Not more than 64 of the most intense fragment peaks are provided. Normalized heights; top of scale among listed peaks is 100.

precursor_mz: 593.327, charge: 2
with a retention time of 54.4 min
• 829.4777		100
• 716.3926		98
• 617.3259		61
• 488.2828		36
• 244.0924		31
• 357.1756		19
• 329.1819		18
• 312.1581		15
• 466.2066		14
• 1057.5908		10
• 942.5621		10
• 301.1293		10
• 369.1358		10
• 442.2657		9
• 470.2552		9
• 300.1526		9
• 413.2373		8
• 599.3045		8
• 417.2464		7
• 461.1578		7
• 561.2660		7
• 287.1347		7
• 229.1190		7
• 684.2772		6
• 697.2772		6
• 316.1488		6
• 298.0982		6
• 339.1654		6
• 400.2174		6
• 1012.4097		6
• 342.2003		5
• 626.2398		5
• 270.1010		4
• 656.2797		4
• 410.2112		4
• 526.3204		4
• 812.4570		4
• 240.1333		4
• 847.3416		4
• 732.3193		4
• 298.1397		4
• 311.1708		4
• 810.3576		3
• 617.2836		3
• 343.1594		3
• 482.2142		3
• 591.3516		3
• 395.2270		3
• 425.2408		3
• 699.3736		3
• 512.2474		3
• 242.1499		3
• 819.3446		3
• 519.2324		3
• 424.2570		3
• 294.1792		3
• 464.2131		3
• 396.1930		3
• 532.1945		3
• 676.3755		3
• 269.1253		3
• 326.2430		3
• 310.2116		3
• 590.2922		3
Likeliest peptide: GADILVEALER, very strong, 99%
Monoisotopic mass: 1184.6401 Da
Share of listed intensity explained: 70%
Neutral mass: 1184.639 Da
Fragment annotation: 229.12 internal DI, 244.09 b3, 287.13 y2-NH3, 300.15 internal ADI, 326.24 internal ILV, 329.18 a4, 339.17 b4-H2O, 342.20 internal DIL, 357.18 b4, 400.22 y3-NH3, 413.24 internal ADIL, 417.25 y3, 442.27 a5, 470.26 b5, 488.28 y4, 617.33 y5, 699.37 y6-NH3, 716.39 y6, 812.46 y7-NH3, 829.48 y7, 942.56 y8, 1057.59 y9

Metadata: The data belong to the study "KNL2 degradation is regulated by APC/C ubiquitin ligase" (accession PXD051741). Material from Arabidopsis thaliana was analysed. Recorded for this sample: extract: IgG bead affinity purification, in-gel tryptic digest. Digestion enzyme: trypsin. Mass spectrometer used: maXis.